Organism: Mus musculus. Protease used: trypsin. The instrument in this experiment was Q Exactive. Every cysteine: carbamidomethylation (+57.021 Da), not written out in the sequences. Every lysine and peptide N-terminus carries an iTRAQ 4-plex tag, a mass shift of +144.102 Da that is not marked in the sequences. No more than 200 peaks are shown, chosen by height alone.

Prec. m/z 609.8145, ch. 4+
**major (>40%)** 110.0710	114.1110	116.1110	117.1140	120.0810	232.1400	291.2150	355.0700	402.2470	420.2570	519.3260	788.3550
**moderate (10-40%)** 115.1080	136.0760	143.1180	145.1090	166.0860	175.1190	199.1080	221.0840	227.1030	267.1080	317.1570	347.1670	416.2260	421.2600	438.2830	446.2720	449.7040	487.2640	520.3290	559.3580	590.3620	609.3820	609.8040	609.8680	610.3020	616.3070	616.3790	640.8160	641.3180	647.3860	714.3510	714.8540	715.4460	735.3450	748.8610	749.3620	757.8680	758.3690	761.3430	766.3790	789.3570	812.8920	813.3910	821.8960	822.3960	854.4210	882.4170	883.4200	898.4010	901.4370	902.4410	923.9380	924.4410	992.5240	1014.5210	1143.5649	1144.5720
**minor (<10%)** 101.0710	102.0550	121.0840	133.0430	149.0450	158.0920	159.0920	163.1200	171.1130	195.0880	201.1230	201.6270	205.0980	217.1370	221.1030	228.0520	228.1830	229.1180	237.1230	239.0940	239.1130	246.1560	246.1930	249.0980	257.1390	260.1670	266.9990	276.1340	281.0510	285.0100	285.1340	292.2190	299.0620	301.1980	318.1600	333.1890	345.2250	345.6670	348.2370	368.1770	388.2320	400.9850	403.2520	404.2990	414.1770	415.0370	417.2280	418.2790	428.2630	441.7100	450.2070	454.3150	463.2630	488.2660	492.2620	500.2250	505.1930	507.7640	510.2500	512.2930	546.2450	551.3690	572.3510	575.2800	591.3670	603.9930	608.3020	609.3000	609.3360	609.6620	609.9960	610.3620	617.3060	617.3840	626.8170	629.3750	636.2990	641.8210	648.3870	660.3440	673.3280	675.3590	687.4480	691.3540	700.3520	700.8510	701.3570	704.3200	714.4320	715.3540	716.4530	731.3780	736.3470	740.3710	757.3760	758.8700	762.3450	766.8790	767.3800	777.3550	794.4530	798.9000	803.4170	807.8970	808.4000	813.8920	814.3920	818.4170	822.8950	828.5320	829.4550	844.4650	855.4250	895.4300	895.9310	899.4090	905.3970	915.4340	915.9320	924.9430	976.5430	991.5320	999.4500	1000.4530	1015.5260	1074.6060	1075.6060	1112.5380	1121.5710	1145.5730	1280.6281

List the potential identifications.
GDVAEGDLIEHFSQFGAVEK
Match probability: 0.99

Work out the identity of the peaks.
immonium Q at 101.0710 | immonium E at 102.0550 | immonium H at 110.0710 | reporter ion at 114.1110 | reporter ion at 115.1080 | reporter ion at 116.1110 | reporter ion at 117.1140 | immonium F at 120.0810 | immonium F 13C at 121.0840 | internal VA-28 at 143.1180 | intact tag at 145.1090 | internal VA at 171.1130 | internal DL-28 at 201.1230 | internal FG at 205.0980 | internal DL at 229.1180 | internal EH-28 at 239.1130 | internal EH-18 at 249.0980 | internal HF-28 at 257.1390 | y3(2+) at 260.1670 | internal EH at 267.1080 | internal QF at 276.1340 | internal HF at 285.1340 | y1 at 291.2150 | y1 13C at 292.2190 | b2 at 317.1570 | b2 13C at 318.1600 | a3 at 388.2320 | y2-18 at 402.2470 | y2-18 13C at 403.2520 | internal EHF at 414.1770 | b3 at 416.2260 | b3 13C at 417.2280 | y2 at 420.2570 | y2 13C at 421.2600 | b4 at 487.2640 | b4 13C at 488.2660 | internal HFSQ at 500.2250 | y3 at 519.3260 | y3 13C at 520.3290 | y4-18 at 572.3510 | y4 at 590.3620 | y4 13C at 591.3670 | b5 at 616.3070 | b5 13C at 617.3060 | y5-18 at 629.3750 | b11(2+) at 640.8160 | b11(2+) 13C at 641.3180 | b11(2+) 13C2 at 641.8210 | y5 at 647.3860 | y5 13C at 648.3870 | b6 at 673.3280 | b12(2+) at 714.3510 | b12(2+) 13C at 714.8540 | b12(2+) 13C2 at 715.3540 | b13-18(2+) at 748.8610 | b13-18(2+) 13C at 749.3620 | b13(2+) at 757.8680 | b13(2+) 13C at 758.3690 | b13(2+) 13C2 at 758.8700 | b7 at 788.3550 | b7 13C at 789.3570 | y6 at 794.4530 | b14-18(2+) at 812.8920 | b14-18(2+) 13C at 813.3910 | b14-18(2+) 13C2 at 813.8920 | b14-18(2+) 13C3 at 814.3920 | b14(2+) at 821.8960 | b14(2+) 13C at 822.3960 | b14(2+) 13C2 at 822.8950 | b15(2+) at 895.4300 | b15(2+) 13C at 895.9310 | b8 at 901.4370 | b8 13C at 902.4410 | b16-17(2+) at 915.4340 | b16-17(2+) 13C at 915.9320 | b16(2+) at 923.9380 | b16(2+) 13C at 924.4410 | b16(2+) 13C2 at 924.9430 | y8-18 at 991.5320 | y8-17 at 992.5240 | b9 at 1014.5210 | b9 13C at 1015.5260 | b10 at 1143.5649 | b10 13C at 1144.5720 | b10 13C2 at 1145.5730 | b11 at 1280.6281

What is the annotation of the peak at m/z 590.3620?
For m/z 590.3620, the assignment is y4: the last 4 residues (AVEK), charge 1+.

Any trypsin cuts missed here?
Missed sites: 0.